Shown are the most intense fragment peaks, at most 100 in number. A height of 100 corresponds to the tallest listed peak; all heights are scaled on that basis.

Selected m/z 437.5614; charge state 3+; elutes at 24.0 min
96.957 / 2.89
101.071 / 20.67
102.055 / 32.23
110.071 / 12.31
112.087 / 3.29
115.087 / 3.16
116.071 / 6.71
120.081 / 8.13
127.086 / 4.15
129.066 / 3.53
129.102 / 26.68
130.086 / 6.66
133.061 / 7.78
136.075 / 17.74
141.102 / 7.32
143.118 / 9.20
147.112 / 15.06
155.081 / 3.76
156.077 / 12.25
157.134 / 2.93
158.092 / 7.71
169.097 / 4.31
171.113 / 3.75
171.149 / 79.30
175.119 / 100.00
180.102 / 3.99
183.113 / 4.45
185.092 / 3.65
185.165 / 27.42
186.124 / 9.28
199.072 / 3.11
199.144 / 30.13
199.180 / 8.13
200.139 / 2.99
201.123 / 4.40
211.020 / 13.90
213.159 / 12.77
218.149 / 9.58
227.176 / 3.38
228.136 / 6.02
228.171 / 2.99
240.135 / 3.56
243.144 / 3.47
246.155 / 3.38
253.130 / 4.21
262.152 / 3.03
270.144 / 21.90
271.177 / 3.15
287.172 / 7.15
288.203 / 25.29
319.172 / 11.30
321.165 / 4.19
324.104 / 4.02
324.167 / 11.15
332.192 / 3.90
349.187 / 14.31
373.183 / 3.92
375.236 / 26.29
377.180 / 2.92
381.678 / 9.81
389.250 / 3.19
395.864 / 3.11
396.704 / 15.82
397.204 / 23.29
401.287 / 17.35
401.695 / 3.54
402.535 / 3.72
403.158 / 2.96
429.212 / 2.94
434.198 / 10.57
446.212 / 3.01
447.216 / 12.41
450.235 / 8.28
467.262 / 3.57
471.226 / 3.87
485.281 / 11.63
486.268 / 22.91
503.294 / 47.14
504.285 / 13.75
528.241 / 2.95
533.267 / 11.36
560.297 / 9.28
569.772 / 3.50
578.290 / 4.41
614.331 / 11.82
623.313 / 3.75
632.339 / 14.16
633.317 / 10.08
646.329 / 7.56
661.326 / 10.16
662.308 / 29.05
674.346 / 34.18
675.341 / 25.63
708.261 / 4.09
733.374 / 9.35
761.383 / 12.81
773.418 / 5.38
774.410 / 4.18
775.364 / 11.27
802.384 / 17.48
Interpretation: (cam)-TKYQTEQSLR, 50%; TK(cam)YQTEQSLR, 25%
Precursor neutral mass: 1309.662 Da
Fragment assignments, taking the likeliest candidate: 175.119 y1, 288.203 y2, 375.236 y3, 503.294 y4, 632.339 y5, 733.374 y6, 287.172 b2, 450.235 b3, 578.290 b4, 158.092 y1-NH3, 271.177 y2-NH3, 485.281 y4-H2O, 486.268 y4-NH3, 243.144 y4-H2O^2, 614.331 y5-H2O, 270.144 b2-NH3, 661.326 b5-H2O, 662.308 b5-NH3, 101.071 imm(Q), 102.055 imm(E), 112.087 imm(R-NH3), 136.075 imm(Y)

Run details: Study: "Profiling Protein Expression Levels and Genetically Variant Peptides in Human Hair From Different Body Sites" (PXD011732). Origin (species): Homo sapiens. Digestion: trypsin. Instrument = Q Exactive; fragmentation = HCD.